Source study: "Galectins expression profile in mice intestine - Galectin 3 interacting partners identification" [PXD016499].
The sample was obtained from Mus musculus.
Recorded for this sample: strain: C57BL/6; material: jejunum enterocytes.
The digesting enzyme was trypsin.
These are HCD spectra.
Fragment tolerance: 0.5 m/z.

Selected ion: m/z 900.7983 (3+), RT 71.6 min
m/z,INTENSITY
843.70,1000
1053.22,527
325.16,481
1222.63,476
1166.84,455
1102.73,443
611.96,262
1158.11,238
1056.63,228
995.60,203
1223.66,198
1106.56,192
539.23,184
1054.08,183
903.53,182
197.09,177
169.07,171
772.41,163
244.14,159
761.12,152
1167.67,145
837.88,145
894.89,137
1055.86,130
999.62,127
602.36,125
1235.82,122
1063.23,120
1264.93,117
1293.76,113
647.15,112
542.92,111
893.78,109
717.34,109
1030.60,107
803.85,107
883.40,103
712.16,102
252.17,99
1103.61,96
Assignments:
- 244.14: y2
- 252.17: b3-H2O
- 602.36: y17^3
- 611.96: y12^2
- 761.12: y15^2
- 843.70: y24^3
- 894.89: prec-H2O^3
- 995.60: y19^2
- 1053.22: y20^2
- 1102.73: y21^2
- 1166.84: y22^2
- 1222.63: y12
- 1223.66: y12 M+1
- 1264.93: y24^2
- 1293.76: y13
Hits: {"ATPVQVDGEPWVQAPGHMIISATAPK": "fairly confident, 90%"}
Mods: none | Elemental formula: C121H190N32O36S | Precursor error: -0.4 ppm | Matched intensity: 53% | Bond coverage: 10 of 25 | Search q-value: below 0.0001 | From protein: Diacylglycerol kinase theta (Dgkq, Q6P5E8) | Measured neutral mass: 2699.373 Da | Order not fixed by the main ion series: A1-T2, P3-V4, G8-E9, P10-W11, V12-Q13, P15-A24, P25-K26